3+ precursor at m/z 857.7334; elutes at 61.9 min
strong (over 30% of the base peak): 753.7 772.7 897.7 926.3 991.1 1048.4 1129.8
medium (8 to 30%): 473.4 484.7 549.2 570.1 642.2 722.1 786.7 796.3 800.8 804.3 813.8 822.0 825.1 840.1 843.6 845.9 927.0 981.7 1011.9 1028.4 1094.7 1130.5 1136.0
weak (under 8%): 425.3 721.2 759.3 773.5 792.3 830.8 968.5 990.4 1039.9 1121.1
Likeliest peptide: VDVYDEGSYTC[Carbamidomethyl]SVQTQHEPK[TMT6plex], 0.99
Mods: carbamidomethylation on C11 and a TMT 6/10/11-plex tag on K20
Molecular formula: C107[13C]4H168N27[15N]O40S
Precursor mass error: -0.6 ppm
Intensity explained: 66%
Cleavages seen: 13 of 19
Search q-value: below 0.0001
From protein: Limbic system-associated membrane protein (LSAMP, Q13449)
Location: 101-120
Taxon: Homo sapiens
What each peak is: 473.4 -> y2 +PK[TMT6plex], 968.5 -> y6, 549.2 -> y7 2+ +Q, 642.2 -> y9 2+ +SV, 722.1 -> y10 2+ +C[Carbamidomethyl], 772.7 -> y11 2+ +T, 897.7 -> y13 2+ +SY, 926.3 -> y14 2+ +G, 990.4 -> y15 2+ +E, 1048.4 -> y16 2+ +D, 1129.8 -> y17 2+ +Y, 753.7 -> y17 3+, 786.7 -> y18 3+ +V, 825.1 -> y19 3+ +D, 721.2 -> b6, 1028.4 -> b9 +GSY, 981.7 -> y15-H2O 2+

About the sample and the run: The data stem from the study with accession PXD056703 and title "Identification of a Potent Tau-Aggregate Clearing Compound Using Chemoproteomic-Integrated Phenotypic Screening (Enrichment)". Sample species: Homo sapiens. Chemoproteomic target identification for a tau-aggregate clearing compound: SH-SY5Y cells were treated with photoaffinity/alkyne probe compounds with or without excess competitor compound, and probe-labelled proteins were enriched and quantified by TMT multiplexing. The study aims to find the protein targets (e.g. ER thioredoxin-domain proteins) that mediate tau aggregate clearance. The sample: strain: SH-SY5Y; material: cell lysate; extract: streptavidin enrichment of probe-labelled proteins. The sample was digested using trypsin. Fragmentation: CID; instrument: Orbitrap Fusion Lumos. Low-resolution MS/MS; allow 0.5 m/z on fragment masses.